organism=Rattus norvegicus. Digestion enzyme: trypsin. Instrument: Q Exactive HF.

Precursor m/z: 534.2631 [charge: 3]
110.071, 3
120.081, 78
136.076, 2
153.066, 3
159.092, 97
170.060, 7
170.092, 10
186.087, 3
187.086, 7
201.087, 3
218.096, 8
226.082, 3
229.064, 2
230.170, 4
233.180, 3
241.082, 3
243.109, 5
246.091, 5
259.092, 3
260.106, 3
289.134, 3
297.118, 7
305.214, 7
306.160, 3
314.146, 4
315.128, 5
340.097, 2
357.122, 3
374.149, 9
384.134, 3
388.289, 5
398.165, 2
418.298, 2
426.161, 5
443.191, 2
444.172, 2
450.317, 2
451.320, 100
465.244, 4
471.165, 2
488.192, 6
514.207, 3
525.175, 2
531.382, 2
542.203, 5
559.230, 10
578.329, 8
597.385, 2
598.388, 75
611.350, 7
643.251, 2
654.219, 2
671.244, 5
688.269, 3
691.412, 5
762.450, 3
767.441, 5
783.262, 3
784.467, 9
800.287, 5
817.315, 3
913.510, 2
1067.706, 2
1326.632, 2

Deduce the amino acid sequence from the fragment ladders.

With m/z 534.2631 and charge 3+, the precursor has a neutral mass of 1599.767 Da.

We read the y series from the C-terminus, starting from water plus a proton (19.018):
y1 451.320: +432.302 = K(+304.21)
y2 598.388: +147.068 = F
y3 784.467: +186.079 = W
y4 913.510: +129.043 = E
Remainder from the last y ion to MH+: 687.26 = residues not identified by this step

b series from the N-terminal end, starting value H+ (1.007):
b2 246.091: +245.084 = a gap (could be M + N, in either order)
b3 374.149: +128.058 = Q
b4 488.192: +114.043 = N
b5 559.230: +71.038 = A
b6 688.269: +129.039 = E
b7 817.315: +129.046 = E
Last b -> MH+ - H2O (whole peptide): 765.45 = residues not identified by this step

These singly charged ions give only part of the sequence: {245.084}QNAEEWFK(tmtpro).

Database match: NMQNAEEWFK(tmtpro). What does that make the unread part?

- NM: calculated 245.083, observed 245.084
Its calculated mass is 1599.768 Da, and the precursor gives 1599.767.

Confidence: 99%
Fragment annotation:
* 451.320 = y1
* 159.092 = imm W
* 120.081 = imm F
* 598.388 = y2
* 559.230 = b5
* 784.467 = y3
* 374.149 = b3
* 218.096 = a2
* 297.118 = NAE-H2O internal
* 305.214 = tag ion
* 488.192 = b4
* 542.203 = b5-NH3
* 800.287 = b7-NH3
* 243.109 = QN internal
* 246.091 = b2
* 767.441 = y3-NH3
* 315.128 = NAE internal
* 671.244 = b6-NH3
* 314.146 = QNA internal
* 357.122 = b3-NH3
* 241.082 = EE-H2O internal
* 186.087 = NA internal
* 688.269 = b6
* 260.106 = MQ internal
* 259.092 = EE internal
* 817.315 = b7
* 201.087 = AE internal
* 471.165 = b4-NH3
* 913.510 = y4
* 444.172 = NAEE internal
* 229.064 = b2-NH3
* 443.191 = QNAE internal